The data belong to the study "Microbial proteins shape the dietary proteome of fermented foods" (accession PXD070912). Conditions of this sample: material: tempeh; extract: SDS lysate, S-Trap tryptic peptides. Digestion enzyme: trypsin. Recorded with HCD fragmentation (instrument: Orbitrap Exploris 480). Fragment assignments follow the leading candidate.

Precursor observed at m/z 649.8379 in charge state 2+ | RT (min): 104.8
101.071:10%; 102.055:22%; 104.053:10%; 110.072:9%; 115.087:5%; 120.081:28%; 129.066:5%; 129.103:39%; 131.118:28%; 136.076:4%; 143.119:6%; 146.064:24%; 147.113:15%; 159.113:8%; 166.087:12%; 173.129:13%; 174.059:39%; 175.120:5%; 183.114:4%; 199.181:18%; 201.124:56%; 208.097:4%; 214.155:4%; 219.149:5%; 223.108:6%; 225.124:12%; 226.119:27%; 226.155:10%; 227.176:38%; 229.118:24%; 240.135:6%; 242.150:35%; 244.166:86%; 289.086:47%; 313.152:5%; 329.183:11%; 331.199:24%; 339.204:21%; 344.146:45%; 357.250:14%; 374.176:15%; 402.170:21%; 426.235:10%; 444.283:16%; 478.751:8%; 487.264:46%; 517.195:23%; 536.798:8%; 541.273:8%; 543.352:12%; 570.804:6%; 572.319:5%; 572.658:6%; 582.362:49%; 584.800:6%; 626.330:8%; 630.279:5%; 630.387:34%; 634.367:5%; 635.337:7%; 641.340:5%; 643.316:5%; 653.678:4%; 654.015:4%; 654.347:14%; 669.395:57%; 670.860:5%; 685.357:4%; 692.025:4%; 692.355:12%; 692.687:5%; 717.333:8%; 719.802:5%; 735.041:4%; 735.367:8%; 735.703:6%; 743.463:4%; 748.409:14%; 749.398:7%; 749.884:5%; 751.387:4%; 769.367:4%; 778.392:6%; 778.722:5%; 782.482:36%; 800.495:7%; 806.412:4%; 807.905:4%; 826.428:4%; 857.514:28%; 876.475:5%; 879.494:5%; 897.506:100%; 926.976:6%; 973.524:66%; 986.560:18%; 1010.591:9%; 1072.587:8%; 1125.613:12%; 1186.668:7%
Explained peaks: y1 +K (147.113) | y2 +P (244.166) | y3 +L (357.250) | y5 +PQ (582.362) | y6 +S (669.395) | y7 +L (782.482) | y8 +D (897.506) | y9 +I (1010.591) | y10 +D (1125.613) | b1 +(ac)-M (174.059) | b2 +D (289.086) | b3 +I (402.170) | b4 +D (517.195) | b5 +L (630.279) | y1-H2O (129.103) | y2-H2O (226.155) | y8-H2O (879.494) | a1 (146.064) | a3 (374.176) | internal SPQ (313.152) | internal PQL (339.204) | internal DID (344.146) | imm. Q (101.071) | imm. M (104.053)
Likeliest peptide: (ac)-MDIDLSPQLPK
Est. probability: 99%
Intensity explained: 44%
Bonds covered: 9 of 10
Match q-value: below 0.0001
Residues the ladder does not order: P7-Q8
Looks chimeric with: LQSPDDERKQIVTVEGGLSVISPK [z=4] - b2 (242.150) | b3 (329.183) | y3 (331.199) | b4 (426.235) | y4 (444.283) | y5 (543.352) | y6 (630.387) | y7 (743.463) | y9 (857.514) | y10 (986.560) | y12 (1186.668)